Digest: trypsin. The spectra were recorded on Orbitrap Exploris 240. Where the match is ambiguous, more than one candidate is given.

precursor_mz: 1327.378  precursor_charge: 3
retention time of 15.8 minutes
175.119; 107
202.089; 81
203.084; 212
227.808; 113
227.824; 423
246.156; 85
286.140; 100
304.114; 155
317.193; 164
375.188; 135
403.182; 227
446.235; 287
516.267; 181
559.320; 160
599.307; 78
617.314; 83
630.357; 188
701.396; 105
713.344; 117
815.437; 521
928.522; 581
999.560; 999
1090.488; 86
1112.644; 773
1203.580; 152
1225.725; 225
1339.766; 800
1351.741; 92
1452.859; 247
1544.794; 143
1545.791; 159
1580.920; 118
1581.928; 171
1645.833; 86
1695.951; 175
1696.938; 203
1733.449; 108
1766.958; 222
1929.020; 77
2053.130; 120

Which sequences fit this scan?
TSDVITQSEEIKNVTGIIGDIADQINLLALNAAIEAAR
Est. probability: 99%
Could also be: n/a

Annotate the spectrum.
175.119 y1
246.156 y2
286.140 int. IGD
304.114 b3
317.193 y3
375.188 a4
403.182 b4
446.235 y4
516.267 b5
559.320 y5
599.307 b6-H2O
617.314 b6
630.357 y6
701.396 y7
815.437 y8
928.522 y9
999.560 y10
1090.488 b10
1112.644 y11
1203.580 b11
1225.725 y12
1339.766 y13
1452.859 y14
1544.794 b14
1545.791 b14 13C
1580.920 y15
1581.928 y15 13C
1645.833 b15
1695.951 y16
1929.020 b18

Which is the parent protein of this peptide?
Chemotaxis protein (A0K99_01715, A0AAX0HRA1), residues 568 to 605; it is shared, with other genes numbering 135.

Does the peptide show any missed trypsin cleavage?
Missed after K12; count 1.

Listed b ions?
b3, b4, b5, b6, b10, b11, b14, b15 and b18.

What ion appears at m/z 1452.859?
The ion at m/z 1452.859 is y14, corresponding to the last 14 residues (INLLALNAAIEAAR), charge 1+.